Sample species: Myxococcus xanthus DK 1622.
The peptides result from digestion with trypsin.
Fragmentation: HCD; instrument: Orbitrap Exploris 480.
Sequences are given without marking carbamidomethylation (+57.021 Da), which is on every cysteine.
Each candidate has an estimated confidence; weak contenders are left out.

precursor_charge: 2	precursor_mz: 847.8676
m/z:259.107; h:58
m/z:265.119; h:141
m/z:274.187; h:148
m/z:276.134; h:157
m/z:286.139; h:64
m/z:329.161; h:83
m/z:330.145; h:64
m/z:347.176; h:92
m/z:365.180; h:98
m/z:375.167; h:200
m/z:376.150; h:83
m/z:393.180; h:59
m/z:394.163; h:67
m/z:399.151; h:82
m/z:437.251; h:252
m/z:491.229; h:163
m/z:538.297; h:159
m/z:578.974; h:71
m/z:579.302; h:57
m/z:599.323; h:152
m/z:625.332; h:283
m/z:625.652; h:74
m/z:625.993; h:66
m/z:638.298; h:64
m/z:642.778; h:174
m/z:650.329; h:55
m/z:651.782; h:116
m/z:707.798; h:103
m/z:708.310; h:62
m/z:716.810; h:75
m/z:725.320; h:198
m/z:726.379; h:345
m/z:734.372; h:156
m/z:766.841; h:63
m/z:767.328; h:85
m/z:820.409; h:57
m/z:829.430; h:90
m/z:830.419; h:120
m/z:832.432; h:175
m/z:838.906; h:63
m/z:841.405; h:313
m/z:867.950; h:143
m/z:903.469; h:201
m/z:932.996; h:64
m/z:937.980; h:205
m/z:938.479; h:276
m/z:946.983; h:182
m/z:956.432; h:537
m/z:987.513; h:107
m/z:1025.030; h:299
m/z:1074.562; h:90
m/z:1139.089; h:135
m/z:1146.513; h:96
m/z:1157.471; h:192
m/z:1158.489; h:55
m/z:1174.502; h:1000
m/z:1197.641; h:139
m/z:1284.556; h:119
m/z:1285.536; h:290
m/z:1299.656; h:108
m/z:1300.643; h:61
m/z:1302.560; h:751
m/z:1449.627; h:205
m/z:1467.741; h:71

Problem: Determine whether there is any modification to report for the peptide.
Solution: Yes, the peptide is modified: dioxidation on W6.

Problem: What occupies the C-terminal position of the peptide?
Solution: Arginine [R].

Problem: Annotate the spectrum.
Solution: y2 (274.19), y3 (437.25), y4 (538.30), y5 (625.33), y6 (726.38), y7 (841.41), y8 (956.43), y9 (1174.50), y10 (1302.56), y10++ (651.78), y11 (1449.63), y11++ (725.32), b4 (393.18), y9-NH3 (1157.47), y10-H2O (1284.56), y10-NH3 (1285.54), y10-H2O++ (642.78), y11-NH3++ (716.81), y12-H2O++ (766.84), y12-NH3++ (767.33), b4-H2O (375.17), a4 (365.18), internal TY (265.12), internal FQ (276.13)

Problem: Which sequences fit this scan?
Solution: GSTFQW[+31.9898]DDTSTYVR (strong)